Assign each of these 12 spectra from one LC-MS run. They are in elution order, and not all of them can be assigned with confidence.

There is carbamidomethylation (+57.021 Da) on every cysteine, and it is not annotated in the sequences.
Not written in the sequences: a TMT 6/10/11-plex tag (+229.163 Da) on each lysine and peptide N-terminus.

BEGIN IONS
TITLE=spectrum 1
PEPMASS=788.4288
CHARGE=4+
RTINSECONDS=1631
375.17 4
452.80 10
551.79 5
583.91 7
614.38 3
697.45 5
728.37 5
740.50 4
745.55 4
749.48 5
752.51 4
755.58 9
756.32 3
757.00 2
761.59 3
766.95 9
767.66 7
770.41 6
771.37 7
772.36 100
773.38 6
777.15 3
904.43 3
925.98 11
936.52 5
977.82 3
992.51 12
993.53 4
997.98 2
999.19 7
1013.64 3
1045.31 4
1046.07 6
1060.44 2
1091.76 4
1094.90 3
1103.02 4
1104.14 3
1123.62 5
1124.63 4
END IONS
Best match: ILVNACCPGPVKTDM[Oxidation]DGKDSIR via the M+1 peak
Conf.: likely
Other contenders: none close
Peak identities: 375.17 y3 | 904.43 y6 | 452.80 y6 2+ | 740.50 b5 | 1060.44 b7 | 992.51 b14 2+ | 1123.62 b16 2+ | 925.98 b19 3+ or b13-H2O 2+

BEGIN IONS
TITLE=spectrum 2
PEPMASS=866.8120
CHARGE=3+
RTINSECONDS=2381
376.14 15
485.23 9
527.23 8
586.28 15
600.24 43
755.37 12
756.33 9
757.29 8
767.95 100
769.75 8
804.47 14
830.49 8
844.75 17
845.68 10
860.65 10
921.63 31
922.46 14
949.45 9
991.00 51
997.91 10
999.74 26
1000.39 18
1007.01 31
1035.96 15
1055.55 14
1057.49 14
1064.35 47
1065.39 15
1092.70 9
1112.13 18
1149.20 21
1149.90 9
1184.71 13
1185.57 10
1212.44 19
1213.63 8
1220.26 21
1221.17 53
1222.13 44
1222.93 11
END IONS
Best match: AAIDW[Oxidation]FDGKEFSGNPIK
Conf.: likely
Other contenders: none close
Peak identities: 376.14 y1 | 586.28 y3 | 767.95 y10 2+ | 1000.39 y13 2+ | 1057.49 y14 2+ | 1149.90 y16 2+ | 485.23 b3 | 600.24 b4 | 949.45 b6 | 1064.35 b7 | 804.47 b10 2+ | 921.63 b12 2+ | 1007.01 b14 2+ | 1055.55 b15 2+ | 1112.13 b16 2+ | 991.00 y13-H2O 2+ | 997.91 b14-H2O 2+ | 860.65 parent-H2O 3+ | 1065.39 b7 M+1

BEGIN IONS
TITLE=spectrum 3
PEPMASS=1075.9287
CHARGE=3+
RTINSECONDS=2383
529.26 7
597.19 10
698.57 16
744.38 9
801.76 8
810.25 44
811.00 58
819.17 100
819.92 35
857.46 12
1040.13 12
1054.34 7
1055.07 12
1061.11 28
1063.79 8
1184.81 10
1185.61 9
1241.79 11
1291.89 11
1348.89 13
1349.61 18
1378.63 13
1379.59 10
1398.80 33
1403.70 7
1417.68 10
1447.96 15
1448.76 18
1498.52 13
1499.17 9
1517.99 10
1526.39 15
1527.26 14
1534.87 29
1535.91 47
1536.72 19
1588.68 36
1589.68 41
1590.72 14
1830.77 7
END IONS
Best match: TVVNTITGSTNVGDQLPTGQLSVVPWRR via the M+1 peak
Conf.: toss-up
Other contenders: TVVNTITGSTN[Deamidated]VGDQLPTGQLSVVPWRR, long shot; TVVNTITGSTNVGDQ[Deamidated]LPTGQLSVVPWRR, long shot
Peak identities for the first candidate: 698.57 y12 2+ | 819.17 y14 2+ | 1184.81 y22 2+ | 1291.89 y24 2+ | 1348.89 y25 2+ | 529.26 b3 | 744.38 b5 | 857.46 b6 | 1588.68 b14 | 597.19 y4-NH3 | 1378.63 y12-NH3 | 810.25 y14-H2O 2+ | 1447.96 y27 2+ or b26 2+ | 1379.59 y12-NH3 M+1 | 1589.68 b14 M+1

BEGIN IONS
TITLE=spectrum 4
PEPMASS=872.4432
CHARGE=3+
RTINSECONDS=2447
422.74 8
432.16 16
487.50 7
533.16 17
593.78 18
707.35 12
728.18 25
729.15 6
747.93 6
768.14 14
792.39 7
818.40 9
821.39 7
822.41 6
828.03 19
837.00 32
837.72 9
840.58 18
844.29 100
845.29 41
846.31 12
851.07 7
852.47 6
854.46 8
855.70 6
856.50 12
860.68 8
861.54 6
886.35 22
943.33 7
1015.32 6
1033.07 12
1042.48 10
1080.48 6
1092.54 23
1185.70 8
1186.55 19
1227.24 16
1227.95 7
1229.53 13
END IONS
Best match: HLGGIPW[Dioxidation]TYAEDAVPTLTPCR
Conf.: long shot
Other contenders: none close
Peak identities: 432.16 y3 | 533.16 y4 | 844.29 y7 | 422.74 y7 2+ | 943.33 y8 | 707.35 b5 | 837.00 b13 2+ | 886.35 b14 2+ | 1042.48 b17 2+ | 1092.54 b18 2+ | 792.39 b12-H2O 2+ | 828.03 b13-H2O 2+ | 1033.07 b17-H2O 2+ | 845.29 y7 M+1

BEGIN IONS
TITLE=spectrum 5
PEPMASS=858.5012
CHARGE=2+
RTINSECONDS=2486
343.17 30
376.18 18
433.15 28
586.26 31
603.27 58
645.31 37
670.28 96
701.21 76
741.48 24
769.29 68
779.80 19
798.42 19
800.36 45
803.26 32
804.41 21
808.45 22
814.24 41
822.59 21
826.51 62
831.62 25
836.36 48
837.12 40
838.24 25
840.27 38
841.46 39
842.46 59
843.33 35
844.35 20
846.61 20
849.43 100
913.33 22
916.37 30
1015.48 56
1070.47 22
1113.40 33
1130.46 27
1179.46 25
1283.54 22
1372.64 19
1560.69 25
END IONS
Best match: NIEDVIAQ[Deamidated]GIGK
Conf.: near certain
Other contenders: none close
Elemental formula: C70[13C]8H132N16[15N]2O24; Precursor error: +0.4 ppm; Intensity explained: 42%; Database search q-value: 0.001
Peak identities: 376.18 y1 | 433.15 y2 | 603.27 y4 | 803.26 y6 | 916.37 y7 | 1015.48 y8 | 1130.46 y9 | 1372.64 y11 | 586.26 b3 | 701.21 b4 | 800.36 b5 | 913.33 b6 | 1113.40 b8 | 1283.54 b10 | 849.43 parent-H2O 2+ | 804.41 y6 M+1

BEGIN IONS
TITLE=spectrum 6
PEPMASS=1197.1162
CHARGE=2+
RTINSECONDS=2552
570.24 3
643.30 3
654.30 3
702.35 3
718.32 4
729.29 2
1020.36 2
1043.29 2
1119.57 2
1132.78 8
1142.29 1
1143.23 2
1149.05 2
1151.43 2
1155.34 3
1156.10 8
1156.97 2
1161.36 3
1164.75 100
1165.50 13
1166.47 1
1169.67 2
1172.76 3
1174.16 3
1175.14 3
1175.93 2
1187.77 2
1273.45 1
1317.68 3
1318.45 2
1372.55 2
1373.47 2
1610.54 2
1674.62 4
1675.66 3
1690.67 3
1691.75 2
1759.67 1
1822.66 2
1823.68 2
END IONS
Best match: QLVTSM[Oxidation]DVTETNVFFYPR via the M+1 peak
Conf.: very likely
Other contenders: none close
Elemental formula: C105[13C]4H167N24[15N]O33S; Intensity explained: 9%; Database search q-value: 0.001
Peak identities: 729.29 y5 | 1372.55 y11 | 570.24 b3 | 1020.36 b7 | 1155.34 y9-NH3 | 654.30 b4-NH3 | 643.30 a4 | 1373.47 y11 M+1

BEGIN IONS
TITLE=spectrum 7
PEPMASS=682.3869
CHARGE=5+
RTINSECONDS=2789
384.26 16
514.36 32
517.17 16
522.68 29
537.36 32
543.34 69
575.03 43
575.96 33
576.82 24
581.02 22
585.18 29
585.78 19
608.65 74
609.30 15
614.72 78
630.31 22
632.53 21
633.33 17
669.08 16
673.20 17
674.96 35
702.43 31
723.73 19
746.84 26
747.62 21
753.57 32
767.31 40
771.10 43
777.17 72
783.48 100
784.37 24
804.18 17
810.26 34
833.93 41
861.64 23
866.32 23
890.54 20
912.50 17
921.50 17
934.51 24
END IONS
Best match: ELQKPDSFHSLTPTFAAVLVHIDNLR via the M+1 peak
Conf.: near certain
Other contenders: none close
Elemental formula: C150[13C]8H250N38[15N]2O43; Intensity explained: 41%; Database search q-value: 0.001
Peak identities: 517.17 y4 | 630.31 y5 | 767.31 y6 | 866.32 y7 | 783.48 y14 2+ | 833.93 y15 2+ | 890.54 y16 2+ | 934.51 y17 2+ | 702.43 b8 2+ | 771.10 b9 2+ | 921.50 b12 2+ | 753.57 b16 3+ | 777.17 b17 3+ | 810.26 b18 3+ | 384.26 y3-H2O or y6 2+

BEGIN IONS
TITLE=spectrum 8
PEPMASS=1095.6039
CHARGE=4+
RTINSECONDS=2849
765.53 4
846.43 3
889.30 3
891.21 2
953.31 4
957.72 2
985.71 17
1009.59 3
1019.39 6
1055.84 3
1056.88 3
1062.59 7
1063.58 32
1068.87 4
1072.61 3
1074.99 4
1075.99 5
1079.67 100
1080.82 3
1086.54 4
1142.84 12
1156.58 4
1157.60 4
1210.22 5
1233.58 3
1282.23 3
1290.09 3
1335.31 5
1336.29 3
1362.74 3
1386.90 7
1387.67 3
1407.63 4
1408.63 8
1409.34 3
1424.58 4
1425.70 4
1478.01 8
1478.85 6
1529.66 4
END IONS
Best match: GM[Oxidation]TSESDSIGLTPGEKSELALSALGGCVFYLKK via the M+1 peak
Conf.: very likely
Other contenders: none close
Elemental formula: C182[13C]16H325N41[15N]4O60S2; Intensity explained: 18%; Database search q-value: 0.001
Peak identities: 846.43 y3 | 1009.59 y4 | 1156.58 y5 | 1478.01 y21 2+ | 985.71 y21 3+ | 1142.84 y26 3+ | 953.31 b7 | 1424.58 b12

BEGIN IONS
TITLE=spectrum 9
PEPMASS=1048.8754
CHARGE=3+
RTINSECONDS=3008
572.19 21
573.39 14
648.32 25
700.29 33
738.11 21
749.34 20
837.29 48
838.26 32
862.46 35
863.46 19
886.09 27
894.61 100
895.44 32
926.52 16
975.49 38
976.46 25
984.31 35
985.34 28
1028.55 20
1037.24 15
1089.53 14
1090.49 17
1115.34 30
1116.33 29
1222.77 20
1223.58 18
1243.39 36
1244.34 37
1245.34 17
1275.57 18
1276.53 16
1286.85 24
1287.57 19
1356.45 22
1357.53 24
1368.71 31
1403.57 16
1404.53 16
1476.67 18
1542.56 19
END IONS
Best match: TAFVTLLNGEQAQNAIQMFHQYSFR via the M+1 peak
Conf.: likely
Other contenders: none close
Peak identities: 572.19 y4 | 700.29 y5 | 837.29 y6 | 984.31 y7 | 1115.34 y8 | 1243.39 y9 | 1356.45 y10 | 648.32 b4 | 749.34 b5 | 862.46 b6 | 975.49 b7 | 1089.53 b8 | 1275.57 b10 | 738.11 b12 2+ | 894.61 b15 2+ | 1222.77 b20 2+ | 1286.85 b21 2+ | 1403.57 b11 or b23-NH3 2+ | 1476.67 b24-NH3 2+ or b24-H2O 2+ | 838.26 y6 M+1 | 863.46 b6 M+1 | 976.46 b7 M+1 | 985.34 y7 M+1 | 1276.53 b10 M+1

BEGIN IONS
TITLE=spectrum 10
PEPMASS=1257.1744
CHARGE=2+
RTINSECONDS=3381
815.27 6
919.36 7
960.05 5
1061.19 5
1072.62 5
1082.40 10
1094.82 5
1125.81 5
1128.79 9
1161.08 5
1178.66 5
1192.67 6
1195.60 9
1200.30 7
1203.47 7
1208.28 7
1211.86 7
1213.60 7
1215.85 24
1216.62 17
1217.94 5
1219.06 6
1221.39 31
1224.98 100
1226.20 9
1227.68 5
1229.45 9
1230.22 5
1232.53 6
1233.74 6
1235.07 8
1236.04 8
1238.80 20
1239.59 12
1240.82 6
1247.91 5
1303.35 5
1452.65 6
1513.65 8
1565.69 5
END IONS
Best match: NM[Dioxidation]AEQIIQEIYSQIQSK
Conf.: long shot
Other contenders: none close
Peak identities: 919.36 y6 | 1082.40 y7 | 1195.60 y8 | 1452.65 y10 | 1565.69 y11 | 815.27 y5-NH3 | 1178.66 y8-NH3

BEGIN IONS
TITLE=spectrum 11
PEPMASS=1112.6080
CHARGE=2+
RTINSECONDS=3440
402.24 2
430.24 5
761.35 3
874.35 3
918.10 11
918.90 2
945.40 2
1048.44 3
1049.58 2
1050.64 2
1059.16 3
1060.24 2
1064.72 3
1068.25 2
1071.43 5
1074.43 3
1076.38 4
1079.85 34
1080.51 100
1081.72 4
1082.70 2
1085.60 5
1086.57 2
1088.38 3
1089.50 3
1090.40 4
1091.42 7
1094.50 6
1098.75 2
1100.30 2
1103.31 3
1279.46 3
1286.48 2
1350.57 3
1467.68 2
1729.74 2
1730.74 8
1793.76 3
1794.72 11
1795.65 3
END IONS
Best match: SIPAYLAETLYYAM[Dioxidation]K
Conf.: toss-up
Other contenders: none close
Peak identities: 1279.46 y8 | 1350.57 y9 | 1794.72 y13 | 430.24 b2 | 761.35 b5 | 874.35 b6 | 945.40 b7 | 1074.43 b8 | 402.24 a2 | 1795.65 y13 M+1

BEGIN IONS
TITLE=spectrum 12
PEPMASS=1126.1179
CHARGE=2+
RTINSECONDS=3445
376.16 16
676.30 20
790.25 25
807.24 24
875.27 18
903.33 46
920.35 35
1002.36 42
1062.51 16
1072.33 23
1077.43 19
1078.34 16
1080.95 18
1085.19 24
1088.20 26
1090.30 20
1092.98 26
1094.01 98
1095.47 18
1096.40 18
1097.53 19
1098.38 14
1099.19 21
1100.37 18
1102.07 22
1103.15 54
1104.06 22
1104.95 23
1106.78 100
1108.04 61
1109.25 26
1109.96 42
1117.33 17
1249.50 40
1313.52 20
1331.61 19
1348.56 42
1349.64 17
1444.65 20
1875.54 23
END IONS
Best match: AASNCGIVESILNW[Dioxidation]VK
Conf.: toss-up
Other contenders: none close
Peak identities: 376.16 y1 | 807.24 y4 | 920.35 y5 | 1249.50 y8 | 1348.56 y9 | 790.25 b6 | 903.33 b7 | 1002.36 b8 | 676.30 y3-NH3 | 1313.52 b11-H2O | 875.27 a7 | 1331.61 y9-NH3 or b11 | 1444.65 b12 or y10-NH3 | 1349.64 y9 M+1

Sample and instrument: The sample analysed here came from Homo sapiens. Sample conditions: material: cultured cells (cell lysate); medium: RPMI with 10% FBS. Protease: trypsin. The mass spectrometer used was Orbitrap Fusion Lumos, with CID as the fragmentation method. Fragment masses are of low resolution, good to about 0.5 m/z.